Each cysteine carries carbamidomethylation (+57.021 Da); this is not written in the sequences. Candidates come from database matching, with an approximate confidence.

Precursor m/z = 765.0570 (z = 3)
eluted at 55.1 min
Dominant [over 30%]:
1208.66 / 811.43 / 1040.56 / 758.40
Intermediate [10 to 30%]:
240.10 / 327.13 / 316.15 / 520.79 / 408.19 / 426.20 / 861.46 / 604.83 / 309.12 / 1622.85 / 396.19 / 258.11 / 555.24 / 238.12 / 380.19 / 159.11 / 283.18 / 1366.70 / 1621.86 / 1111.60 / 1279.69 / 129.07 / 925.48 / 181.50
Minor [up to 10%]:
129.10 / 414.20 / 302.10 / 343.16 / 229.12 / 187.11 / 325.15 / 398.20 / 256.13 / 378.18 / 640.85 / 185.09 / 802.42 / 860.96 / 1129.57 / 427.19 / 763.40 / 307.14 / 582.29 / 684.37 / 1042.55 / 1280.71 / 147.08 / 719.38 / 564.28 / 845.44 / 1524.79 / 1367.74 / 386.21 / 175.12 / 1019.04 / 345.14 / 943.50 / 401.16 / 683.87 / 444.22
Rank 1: EQSVEVPSASAPAPGKPTGWAAR
Match probability: 99%
Elemental formula: C100H157N29O33 | Precursor mass error: -0.3 ppm | Cleavages seen: 15 of 22 | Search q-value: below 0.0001 | Measured neutral mass: 2292.149 Da
Peak assignments: 1208.66 is y(12), 811.43 is y(17)²⁺, 1040.56 is y(10), 758.40 is y(7), 240.10 is b(2)-H2O, 327.13 is b(3)-H2O, 316.15 is internal SVE, 520.79 is y(10)²⁺, 426.20 is b(4)-H2O, 604.83 is y(12)²⁺, 1622.85 is y(17) iso1, 258.11 is b(2), 555.24 is b(5)-H2O, 238.12 is internal PSA-H2O, 159.11 is internal SV-CO, 283.18 is internal PGK, 1366.70 is y(14), 1621.86 is y(17), 1111.60 is y(11), 1279.69 is y(13), 925.48 is y(19)²⁺, 414.20 is internal PSASA, 343.16 is internal PSAS, 229.12 is internal VE, 187.11 is internal SV, 256.13 is internal PSA, 185.09 is internal PS, 802.42 is y(17)-H2O²⁺, 860.96 is y(18)²⁺, 684.37 is y(14)²⁺ iso1, 719.38 is y(15)²⁺, 1524.79 is y(16), 175.12 is y(1), 345.14 is b(3), 943.50 is y(9), 683.87 is y(14)²⁺, 444.22 is b(4)

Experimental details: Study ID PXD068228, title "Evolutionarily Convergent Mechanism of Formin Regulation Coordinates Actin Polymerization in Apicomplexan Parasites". The origin of the sample is Toxoplasma gondii ME49. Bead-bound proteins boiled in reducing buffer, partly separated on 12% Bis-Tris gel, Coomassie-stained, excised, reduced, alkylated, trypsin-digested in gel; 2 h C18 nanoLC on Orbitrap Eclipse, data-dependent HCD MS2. The digest was prepared with trypsin. Tandem mass spectra were obtained on Orbitrap Eclipse.